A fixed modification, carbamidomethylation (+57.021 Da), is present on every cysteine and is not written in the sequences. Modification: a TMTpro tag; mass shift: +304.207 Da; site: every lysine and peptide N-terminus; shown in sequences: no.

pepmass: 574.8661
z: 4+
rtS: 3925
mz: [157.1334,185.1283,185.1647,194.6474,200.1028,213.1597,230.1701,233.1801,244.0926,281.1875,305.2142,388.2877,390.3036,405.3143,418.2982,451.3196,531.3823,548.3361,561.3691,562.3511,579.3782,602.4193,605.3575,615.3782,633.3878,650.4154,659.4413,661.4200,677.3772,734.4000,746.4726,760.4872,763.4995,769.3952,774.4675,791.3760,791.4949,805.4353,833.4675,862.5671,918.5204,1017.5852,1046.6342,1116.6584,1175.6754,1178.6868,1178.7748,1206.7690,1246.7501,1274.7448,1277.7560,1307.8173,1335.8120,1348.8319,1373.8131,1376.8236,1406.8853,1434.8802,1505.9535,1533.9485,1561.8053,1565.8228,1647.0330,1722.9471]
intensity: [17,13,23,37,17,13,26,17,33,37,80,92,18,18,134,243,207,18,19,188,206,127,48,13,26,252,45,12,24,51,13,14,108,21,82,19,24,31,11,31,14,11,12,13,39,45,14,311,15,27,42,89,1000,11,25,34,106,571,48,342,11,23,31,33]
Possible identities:
1) IIAGDKEVVIAQK (99%)
Modified residues: only the fixed ones | Elemental formula: C86[13C]21H185N19[15N]6O28 | Calculated monoisotopic mass: 2295.4348 Da | Precursor error: +0.2 ppm | Matched intensity: 87% | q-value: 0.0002 | Species: Rattus norvegicus
Annotation:
- 1335.8120: b7
- 1434.8802: b8
- 1533.9485: b9
- 1206.7690: b6
- 650.4154: y3
- 451.3196: y1
- 531.3823: b2
- 579.3782: y2
- 562.3511: y2-17
- 418.2982: b1
- 602.4193: b3
- 763.4995: y4
- 1406.8853: a8
- 1307.8173: a7
- 774.4675: b5
- 305.2142: cleaved tag
- 734.4000: internal GDKE
- 605.3575: internal GDK
- 1505.9535: y8-17
- 659.4413: b4
- 244.0926: internal AGD
- 862.5671: y5
- 1647.0330: b10
- 633.3878: y3-17
- 677.3772: internal DKE
- 185.1647: internal VI-28
- 561.3691: y2-18
- 548.3361: internal DK
- 390.3036: a1
- 200.1028: internal AQ
- 157.1334: internal IA-28
- 1178.7748: a6
- 760.4872: internal KEVV
- 185.1283: internal IA
- 746.4726: y4-17
- 213.1597: internal VI
- 661.4200: internal KEV

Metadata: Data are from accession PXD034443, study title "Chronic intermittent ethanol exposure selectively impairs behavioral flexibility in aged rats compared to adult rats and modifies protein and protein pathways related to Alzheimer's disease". The biological material was derived from Rattus norvegicus. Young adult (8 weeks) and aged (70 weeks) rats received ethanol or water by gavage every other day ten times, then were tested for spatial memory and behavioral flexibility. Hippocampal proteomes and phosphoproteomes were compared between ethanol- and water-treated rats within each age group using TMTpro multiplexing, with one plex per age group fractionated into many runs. Recorded for this sample: material: hippocampus; time: aged (70 weeks old at start); tmt mix: ethanol gavage and water gavage rats; fraction: 12. The proteins were cleaved with trypsin. Instrument of acquisition: Q Exactive HF.